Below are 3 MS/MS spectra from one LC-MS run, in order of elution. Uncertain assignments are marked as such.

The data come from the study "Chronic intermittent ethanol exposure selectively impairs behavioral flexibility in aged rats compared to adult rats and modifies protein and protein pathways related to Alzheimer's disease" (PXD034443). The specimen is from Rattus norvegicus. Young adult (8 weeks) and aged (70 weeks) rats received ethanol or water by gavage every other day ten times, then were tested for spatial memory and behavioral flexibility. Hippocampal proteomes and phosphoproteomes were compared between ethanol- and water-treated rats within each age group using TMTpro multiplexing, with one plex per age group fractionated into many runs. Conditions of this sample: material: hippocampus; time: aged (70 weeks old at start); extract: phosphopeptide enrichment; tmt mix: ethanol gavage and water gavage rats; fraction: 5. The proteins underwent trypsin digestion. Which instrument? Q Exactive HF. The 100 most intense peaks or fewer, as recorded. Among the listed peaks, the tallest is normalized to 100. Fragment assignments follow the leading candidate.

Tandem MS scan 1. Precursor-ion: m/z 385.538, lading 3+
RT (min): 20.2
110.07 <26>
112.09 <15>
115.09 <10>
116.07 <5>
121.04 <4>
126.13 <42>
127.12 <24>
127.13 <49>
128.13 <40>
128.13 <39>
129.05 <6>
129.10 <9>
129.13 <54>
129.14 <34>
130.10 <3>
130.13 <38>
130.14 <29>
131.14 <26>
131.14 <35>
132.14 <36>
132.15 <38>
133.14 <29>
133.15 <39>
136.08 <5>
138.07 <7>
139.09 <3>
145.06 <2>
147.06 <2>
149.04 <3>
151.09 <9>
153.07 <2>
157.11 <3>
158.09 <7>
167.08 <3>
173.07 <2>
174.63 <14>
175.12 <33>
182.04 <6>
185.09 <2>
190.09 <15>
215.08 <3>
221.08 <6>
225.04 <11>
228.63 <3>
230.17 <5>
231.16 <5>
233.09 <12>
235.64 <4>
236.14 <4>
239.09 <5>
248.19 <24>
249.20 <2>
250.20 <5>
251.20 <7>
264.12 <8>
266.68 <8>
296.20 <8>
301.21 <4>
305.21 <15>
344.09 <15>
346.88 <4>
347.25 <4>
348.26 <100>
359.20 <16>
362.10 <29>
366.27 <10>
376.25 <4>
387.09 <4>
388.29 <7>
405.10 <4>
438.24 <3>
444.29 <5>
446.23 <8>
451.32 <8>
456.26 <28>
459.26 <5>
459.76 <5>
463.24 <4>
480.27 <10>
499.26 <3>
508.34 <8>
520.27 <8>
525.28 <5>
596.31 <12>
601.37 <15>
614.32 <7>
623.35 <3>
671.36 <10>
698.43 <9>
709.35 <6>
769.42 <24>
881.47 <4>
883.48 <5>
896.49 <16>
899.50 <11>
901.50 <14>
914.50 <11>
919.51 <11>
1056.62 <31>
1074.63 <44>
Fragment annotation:
112.09	imm R-17
126.13	reporter ion
127.12	reporter ion
127.13	reporter ion
128.13	reporter ion
128.13	reporter ion
129.13	reporter ion
129.14	reporter ion
130.13	reporter ion
130.14	reporter ion
131.14	reporter ion
131.14	reporter ion
132.14	reporter ion
132.15	reporter ion
133.14	reporter ion
133.15	reporter ion
157.11	y(1)-18
158.09	y(1)-17
175.12	y(1)
228.63	y(4)^2
266.68	b(2)^2
305.21	intact tag
348.26	a(1)
359.20	y(3)
376.25	b(1)
438.24	y(4)-18
456.26	y(4)
525.28	y(5)-98
601.37	b(3)-98
671.36	a(3)
698.43	b(4)-98
Top candidate: (+304.21)-ARS(+79.97)PPSR
Posterior probability: 98%
Modifications: a TMTpro tag on the N-terminus and phosphorylation on S3
Order not shown by the fragments: P5-S6

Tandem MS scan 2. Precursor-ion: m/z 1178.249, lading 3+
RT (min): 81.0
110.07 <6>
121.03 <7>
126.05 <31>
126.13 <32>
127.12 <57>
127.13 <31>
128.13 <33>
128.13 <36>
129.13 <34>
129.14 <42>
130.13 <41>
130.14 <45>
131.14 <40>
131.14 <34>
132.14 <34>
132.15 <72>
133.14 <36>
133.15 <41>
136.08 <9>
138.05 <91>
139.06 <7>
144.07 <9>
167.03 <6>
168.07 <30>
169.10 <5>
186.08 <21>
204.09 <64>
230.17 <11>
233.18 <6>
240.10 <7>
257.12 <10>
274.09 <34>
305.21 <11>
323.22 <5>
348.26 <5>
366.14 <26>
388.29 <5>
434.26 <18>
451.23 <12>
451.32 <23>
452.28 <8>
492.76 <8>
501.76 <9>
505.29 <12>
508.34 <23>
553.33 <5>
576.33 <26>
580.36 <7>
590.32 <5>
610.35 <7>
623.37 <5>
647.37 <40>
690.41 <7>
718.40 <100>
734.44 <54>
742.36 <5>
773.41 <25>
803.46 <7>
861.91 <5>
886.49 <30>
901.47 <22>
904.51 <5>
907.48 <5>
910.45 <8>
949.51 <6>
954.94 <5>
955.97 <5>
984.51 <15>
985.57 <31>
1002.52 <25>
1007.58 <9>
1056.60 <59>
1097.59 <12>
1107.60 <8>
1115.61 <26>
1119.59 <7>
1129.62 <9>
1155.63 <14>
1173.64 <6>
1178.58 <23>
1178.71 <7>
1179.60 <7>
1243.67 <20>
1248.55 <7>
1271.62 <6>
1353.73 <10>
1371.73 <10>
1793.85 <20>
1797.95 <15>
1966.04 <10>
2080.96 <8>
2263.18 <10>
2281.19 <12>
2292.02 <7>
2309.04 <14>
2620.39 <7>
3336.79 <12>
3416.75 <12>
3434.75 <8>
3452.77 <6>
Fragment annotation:
110.07	imm H
126.13	reporter ion
127.12	reporter ion
127.13	reporter ion
128.13	reporter ion
128.13	reporter ion
129.13	reporter ion
129.14	reporter ion
130.13	reporter ion
130.14	reporter ion
131.14	reporter ion
131.14	reporter ion
132.14	reporter ion
132.15	reporter ion
133.14	reporter ion
133.15	reporter ion
305.21	intact tag
434.26	b(1)
451.23	int PGPAQ
451.32	y(1)
505.29	b(2)
576.33	b(3)
580.36	y(2)
647.37	b(4)
690.41	a(5)
718.40	b(5)
734.44	y(4)
803.46	y(5)-98
886.49	b(7)
904.51	y(6)-98
985.57	b(8)
1056.60	b(9)
1173.64	y(9)-98
1271.62	y(9)
1371.73	y(11)-98
1797.95	b(17)
1966.04	b(19)-98
Top candidate: (+304.21)-EAAAAPAVAPGPAQPGHVS(+79.97)PTPATTS(+79.97)PGEK(+304.21)
Posterior probability: 90%
Modifications: a TMTpro tag on the N-terminus, phosphorylation on S19, phosphorylation on S26 and a TMTpro tag on K30
Order not shown by the fragments: P6-A7, P10-H17, V18-T21, P22-S26, P27-G28

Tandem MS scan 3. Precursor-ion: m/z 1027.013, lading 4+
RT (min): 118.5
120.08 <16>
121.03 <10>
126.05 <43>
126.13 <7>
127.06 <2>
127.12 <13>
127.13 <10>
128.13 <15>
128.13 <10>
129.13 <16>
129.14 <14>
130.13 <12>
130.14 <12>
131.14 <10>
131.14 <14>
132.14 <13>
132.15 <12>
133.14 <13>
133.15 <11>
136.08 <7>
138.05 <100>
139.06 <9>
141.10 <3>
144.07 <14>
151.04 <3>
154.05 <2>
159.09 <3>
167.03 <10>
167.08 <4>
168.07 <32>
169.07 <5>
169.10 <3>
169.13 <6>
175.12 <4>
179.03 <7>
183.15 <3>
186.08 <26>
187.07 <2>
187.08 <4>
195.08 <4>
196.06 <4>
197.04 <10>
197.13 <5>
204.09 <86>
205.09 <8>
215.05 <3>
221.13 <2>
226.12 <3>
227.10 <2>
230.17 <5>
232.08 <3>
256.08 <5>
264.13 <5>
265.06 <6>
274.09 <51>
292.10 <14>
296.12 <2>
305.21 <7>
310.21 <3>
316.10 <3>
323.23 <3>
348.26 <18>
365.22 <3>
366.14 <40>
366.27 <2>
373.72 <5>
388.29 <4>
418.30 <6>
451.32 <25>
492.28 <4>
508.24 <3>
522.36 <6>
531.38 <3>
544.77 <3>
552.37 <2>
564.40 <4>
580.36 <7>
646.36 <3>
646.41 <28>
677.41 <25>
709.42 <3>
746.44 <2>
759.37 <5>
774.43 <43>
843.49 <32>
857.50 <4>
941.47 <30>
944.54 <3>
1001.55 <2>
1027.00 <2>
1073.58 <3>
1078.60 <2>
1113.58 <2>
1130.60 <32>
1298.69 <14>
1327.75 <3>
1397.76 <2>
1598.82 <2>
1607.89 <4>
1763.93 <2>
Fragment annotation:
120.08	imm F
126.13	reporter ion
127.12	reporter ion
127.13	reporter ion
128.13	reporter ion
128.13	reporter ion
129.13	reporter ion
129.14	reporter ion
130.13	reporter ion
130.14	reporter ion
131.14	reporter ion
131.14	reporter ion
132.14	reporter ion
132.15	reporter ion
133.14	reporter ion
133.15	reporter ion
305.21	intact tag
310.21	int PVL
365.22	int PAPV
373.72	y(4)-98^2
418.30	b(1)
451.32	y(1)
508.24	int PPPTD
531.38	b(2)
544.77	y(6)^2
580.36	y(2)
646.41	b(3)
677.41	y(3)
746.44	y(4)-98
843.49	y(5)-98
857.50	b(5)
941.47	y(5)
944.54	b(6)
1001.55	b(7)
1073.58	y(17)-98^2
1130.60	b(8)
1298.69	b(10)
1607.89	b(13)
1763.93	b(15)-98
Top candidate: (+304.21)-ILDPNSGEPAPVLSS(+79.97)PPPTDLSTFLSFPS(+79.97)PEK(+304.21)
Posterior probability: 65%
Competing matches: (+304.21)-ILDPNSGEPAPVLS(+79.97)SPPPTDLSTFLSFPS(+79.97)PEK(+304.21), 15%; (+304.21)-ILDPNSGEPAPVLSSPPPTDLSTFLS(+79.97)FPS(+79.97)PEK(+304.21), 10%
Localization is not certain.